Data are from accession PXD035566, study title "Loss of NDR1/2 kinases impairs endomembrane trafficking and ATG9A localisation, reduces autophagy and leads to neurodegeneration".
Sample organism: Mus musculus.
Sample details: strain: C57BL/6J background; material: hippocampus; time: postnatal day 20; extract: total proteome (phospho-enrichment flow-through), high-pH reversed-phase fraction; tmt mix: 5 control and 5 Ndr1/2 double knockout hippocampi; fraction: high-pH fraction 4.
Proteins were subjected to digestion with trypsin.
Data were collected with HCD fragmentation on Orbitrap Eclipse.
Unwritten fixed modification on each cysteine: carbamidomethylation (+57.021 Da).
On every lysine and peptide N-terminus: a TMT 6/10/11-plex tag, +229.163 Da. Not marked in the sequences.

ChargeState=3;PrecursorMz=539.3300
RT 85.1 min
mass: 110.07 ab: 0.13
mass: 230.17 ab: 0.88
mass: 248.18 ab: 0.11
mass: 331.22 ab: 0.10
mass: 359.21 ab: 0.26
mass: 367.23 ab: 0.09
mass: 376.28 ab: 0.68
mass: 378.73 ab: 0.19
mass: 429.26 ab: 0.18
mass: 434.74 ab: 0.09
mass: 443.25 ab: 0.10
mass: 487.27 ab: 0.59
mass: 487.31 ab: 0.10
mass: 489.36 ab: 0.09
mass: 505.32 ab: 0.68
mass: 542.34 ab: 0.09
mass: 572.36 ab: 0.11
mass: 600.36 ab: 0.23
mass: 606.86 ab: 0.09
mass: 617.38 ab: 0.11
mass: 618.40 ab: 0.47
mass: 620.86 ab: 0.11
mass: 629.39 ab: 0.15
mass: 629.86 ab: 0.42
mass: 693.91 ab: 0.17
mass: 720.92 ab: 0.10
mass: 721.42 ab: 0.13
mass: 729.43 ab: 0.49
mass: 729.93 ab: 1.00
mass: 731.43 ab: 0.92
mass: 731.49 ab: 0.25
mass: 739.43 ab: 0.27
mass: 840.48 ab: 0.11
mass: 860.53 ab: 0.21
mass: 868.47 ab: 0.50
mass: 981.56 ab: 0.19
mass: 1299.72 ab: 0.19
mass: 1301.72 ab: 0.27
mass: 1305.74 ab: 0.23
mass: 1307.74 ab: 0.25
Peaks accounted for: 376.28 -> y1 +K | 505.32 -> y2 +E | 618.40 -> y3 +L | 731.49 -> y4 +L | 860.53 -> y5 +E | 629.39 -> y8++ +QIR | 359.21 -> b1 +E | 487.27 -> b2 +Q | 600.36 -> b3 +I | 378.73 -> b4++ +R | 443.25 -> b5++ +E | 620.86 -> b8++ +LLE | 487.31 -> y2-H2O | 739.43 -> b4-NH3 | 868.47 -> b5-NH3 | 434.74 -> b5-NH3++ | 981.56 -> b6-NH3 | 331.22 -> a1 | 572.36 -> a3 | 230.17 -> tag ion
Peptide call: EQIRELLEK 0.99
Modifications: only the fixed ones; Chemical formula: C66[13C]8H128N16[15N]2O21; Theoretical neutral mass: 1614.9711 Da; Precursor error: -1.8 ppm; Explained intensity: 54%; Bond coverage: 8 of 8; From protein: TSC22 domain family protein 3 (Tsc22d3, Q9Z2S7); Protein positions: 78-86; Taxon: Mus musculus; Observed mass: 1614.968 Da; Order taken from the database: none